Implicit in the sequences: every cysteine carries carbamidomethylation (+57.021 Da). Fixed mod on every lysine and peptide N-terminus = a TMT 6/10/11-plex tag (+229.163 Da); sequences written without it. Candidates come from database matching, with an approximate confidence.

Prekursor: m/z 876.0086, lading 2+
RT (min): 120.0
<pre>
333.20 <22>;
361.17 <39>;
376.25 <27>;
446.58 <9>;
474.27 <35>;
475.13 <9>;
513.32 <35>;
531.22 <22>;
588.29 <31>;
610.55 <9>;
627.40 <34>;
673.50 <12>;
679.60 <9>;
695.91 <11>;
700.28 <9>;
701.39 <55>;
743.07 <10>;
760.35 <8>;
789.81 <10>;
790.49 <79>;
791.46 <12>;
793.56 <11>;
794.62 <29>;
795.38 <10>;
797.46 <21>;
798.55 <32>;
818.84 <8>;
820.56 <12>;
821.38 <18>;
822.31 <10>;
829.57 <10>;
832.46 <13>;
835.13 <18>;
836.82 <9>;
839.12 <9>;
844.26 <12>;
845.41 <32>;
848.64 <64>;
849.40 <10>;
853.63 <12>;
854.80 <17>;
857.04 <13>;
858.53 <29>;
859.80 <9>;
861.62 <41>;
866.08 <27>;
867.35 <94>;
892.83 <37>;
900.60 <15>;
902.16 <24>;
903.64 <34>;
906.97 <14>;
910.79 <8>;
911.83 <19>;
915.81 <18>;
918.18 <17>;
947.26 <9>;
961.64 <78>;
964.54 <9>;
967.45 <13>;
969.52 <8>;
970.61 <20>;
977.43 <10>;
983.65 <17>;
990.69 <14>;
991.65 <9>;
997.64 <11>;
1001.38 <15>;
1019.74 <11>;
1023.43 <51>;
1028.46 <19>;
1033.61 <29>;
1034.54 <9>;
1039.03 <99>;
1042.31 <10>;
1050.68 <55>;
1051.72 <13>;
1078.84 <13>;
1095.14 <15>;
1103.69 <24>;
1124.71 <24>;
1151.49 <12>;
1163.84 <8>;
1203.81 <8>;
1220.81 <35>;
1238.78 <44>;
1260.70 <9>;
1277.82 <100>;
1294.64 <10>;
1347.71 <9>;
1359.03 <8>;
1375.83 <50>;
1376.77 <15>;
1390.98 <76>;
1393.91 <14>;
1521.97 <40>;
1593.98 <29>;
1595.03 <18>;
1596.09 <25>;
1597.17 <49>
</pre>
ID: MIGGLFIYNHK
Confidence: firm
Elemental formula: C77[13C]8H133N17[15N]2O18S
Calculated mass: 1750.0006 Da
Precursor error: +1.2 ppm
Backbone bonds with an ion: 10 of 10
Source protein: AP-2 complex subunit mu (AP2M1, Q96CW1)
Protein positions: 1-11
Protein's organism: Homo sapiens
Order not fixed by the main ion series: none
Peak annotations: 333.20 (a1) | 361.17 (b1) | 376.25 (y1) | 474.27 (b2) | 475.13 (b2+i) | 513.32 (y2) | 588.29 (b4) | 627.40 (y3) | 673.50 (a5) | 701.39 (b5) | 790.49 (y4) | 791.46 (y4+i) | 820.56 (a6) | 848.64 (b6) | 867.35 (p-H2O^2) | 903.64 (y5) | 961.64 (b7) | 1033.61 (y6-NH3) | 1034.54 (y6-NH3+i) | 1050.68 (y6) | 1051.72 (y6+i) | 1124.71 (b8) | 1163.84 (y7) | 1220.81 (y8) | 1238.78 (b9) | 1277.82 (y9) | 1375.83 (b10) | 1376.77 (b10+i) | 1390.98 (y10)

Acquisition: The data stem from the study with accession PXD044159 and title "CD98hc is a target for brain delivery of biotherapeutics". The sample derives from Homo sapiens. Proteins were cut into peptides with trypsin. Recorded with CID fragmentation (instrument: Orbitrap Fusion). Fragment masses are of low resolution, good to about 0.5 m/z.